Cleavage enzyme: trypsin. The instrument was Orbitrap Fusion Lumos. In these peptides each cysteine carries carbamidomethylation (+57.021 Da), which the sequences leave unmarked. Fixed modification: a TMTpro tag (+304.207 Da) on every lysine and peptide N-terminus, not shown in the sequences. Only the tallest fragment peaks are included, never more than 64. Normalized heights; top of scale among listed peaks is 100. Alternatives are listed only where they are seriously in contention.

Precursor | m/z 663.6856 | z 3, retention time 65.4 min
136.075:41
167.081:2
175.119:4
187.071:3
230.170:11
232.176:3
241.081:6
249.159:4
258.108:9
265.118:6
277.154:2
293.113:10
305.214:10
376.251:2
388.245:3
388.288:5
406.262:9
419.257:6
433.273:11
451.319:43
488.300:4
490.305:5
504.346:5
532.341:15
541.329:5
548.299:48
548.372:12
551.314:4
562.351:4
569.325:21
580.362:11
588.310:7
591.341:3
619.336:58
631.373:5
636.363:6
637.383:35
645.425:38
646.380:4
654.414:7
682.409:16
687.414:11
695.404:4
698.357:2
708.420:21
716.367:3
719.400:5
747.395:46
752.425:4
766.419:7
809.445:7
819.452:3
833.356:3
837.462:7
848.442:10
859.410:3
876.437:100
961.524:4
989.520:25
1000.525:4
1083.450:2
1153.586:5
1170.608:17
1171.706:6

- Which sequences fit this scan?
  QDAQELYEAGEK
Estimated probability: 0.99

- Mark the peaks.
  {"136.075": "Y immonium", "187.071": "int DA", "249.159": "int LY-CO", "258.108": "int QE", "265.118": "int YE-CO", "277.154": "int LY", "293.113": "int YE", "305.214": "whole tag", "433.273": "b1", "451.319": "y1", "548.299": "b2", "562.351": "y2-H2O", "580.362": "y2", "591.341": "a3", "619.336": "b3", "637.383": "y3", "708.420": "y4", "719.400": "a4", "747.395": "b4", "819.452": "y5-H2O", "837.462": "y5", "848.442": "a5", "859.410": "b5-NH3", "876.437": "b5", "961.524": "a6", "989.520": "b6", "1000.525": "y6"}

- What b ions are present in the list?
  b1, b2, b3, b4, b5 and b6.

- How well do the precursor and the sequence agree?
  Compared with the calculated m/z (663.6855), the error amounts to +0.1 ppm.

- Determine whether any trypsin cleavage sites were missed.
  No missed sites.

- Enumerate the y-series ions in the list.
  y1, y2, y3, y4, y5 and y6.